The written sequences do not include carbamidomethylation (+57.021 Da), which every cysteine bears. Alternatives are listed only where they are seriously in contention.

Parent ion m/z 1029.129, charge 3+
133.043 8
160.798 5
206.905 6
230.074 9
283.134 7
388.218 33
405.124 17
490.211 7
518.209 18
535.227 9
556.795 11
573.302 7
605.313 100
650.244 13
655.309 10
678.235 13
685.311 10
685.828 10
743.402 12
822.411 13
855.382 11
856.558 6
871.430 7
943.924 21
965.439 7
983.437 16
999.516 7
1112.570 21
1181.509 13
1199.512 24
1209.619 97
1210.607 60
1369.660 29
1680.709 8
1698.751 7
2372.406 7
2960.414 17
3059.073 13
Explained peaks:
- y4, 388.22
- y7, 573.30
- y9, 743.40
- y12, 999.52
- y13, 1112.57
- y13 2+, 556.80
- y14, 1209.62
- y14 2+, 605.31
- y15, 1369.66
- y19 2+, 943.92
- b3, 230.07
- b10, 855.38
- b11, 983.44
- b13, 1199.51
- b11-H2O, 965.44
- b13-H2O, 1181.51
- internal-PCM(ox), 405.12
- internal-PCM(ox)I, 518.21
- internal-PCM(ox)IC, 678.24
- immonium C(cam), 133.04
Peptide call: DGGVGPSDGLQSEPCM(ox)ICPP(ox)GAQGLGGAP(ox)GAK
Match probability: 35%

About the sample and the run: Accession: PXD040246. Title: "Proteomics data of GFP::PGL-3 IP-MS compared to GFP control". The sample was obtained from Caenorhabditis elegans. The sample: material: embryos; treatment: heat stress (26 °C); extract: GFP-Trap immunoprecipitation. Protein cleavage by trypsin. Recorded with HCD fragmentation (instrument: Orbitrap Exploris 480).